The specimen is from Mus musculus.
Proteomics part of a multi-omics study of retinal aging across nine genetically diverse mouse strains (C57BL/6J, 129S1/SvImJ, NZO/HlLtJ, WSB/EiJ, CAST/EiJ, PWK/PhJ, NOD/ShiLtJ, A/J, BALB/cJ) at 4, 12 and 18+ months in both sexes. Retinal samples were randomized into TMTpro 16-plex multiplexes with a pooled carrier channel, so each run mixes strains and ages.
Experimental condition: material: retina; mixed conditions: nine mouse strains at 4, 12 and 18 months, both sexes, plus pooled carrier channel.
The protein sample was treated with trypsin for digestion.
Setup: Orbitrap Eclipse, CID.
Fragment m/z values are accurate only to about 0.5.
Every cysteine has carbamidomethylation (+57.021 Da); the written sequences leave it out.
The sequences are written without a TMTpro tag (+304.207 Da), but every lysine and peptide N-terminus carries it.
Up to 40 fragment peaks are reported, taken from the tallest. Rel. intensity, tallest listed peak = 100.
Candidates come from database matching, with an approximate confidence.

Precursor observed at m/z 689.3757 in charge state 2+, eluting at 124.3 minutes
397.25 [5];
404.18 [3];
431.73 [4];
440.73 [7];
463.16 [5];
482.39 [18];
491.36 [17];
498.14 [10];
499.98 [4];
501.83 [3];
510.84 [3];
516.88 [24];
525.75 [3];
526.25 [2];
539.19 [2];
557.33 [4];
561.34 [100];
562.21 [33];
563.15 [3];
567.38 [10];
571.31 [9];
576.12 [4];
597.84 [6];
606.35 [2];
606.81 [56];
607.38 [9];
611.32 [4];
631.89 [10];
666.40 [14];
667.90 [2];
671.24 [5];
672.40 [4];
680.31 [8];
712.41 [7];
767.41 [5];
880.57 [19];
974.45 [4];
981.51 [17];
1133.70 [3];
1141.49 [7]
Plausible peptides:
1) VYVTLTCAF | 0.99
Modifications: only the fixed ones | Molecular formula: C58[13C]7H101N11[15N]2O17S | Share of listed intensity explained: 25% | Backbone bonds with an ion: 7 of 8 | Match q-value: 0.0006 | Residues whose order the peaks leave open: A8-F9
Peak identities:
880.57 → b5
981.51 → b6
666.40 → b3
498.14 → y4
567.38 → b2
680.31 → precursor-H2O²⁺
1141.49 → b7
712.41 → y6
767.41 → b4
397.25 → y3
974.45 → y8
611.32 → y5
404.18 → b1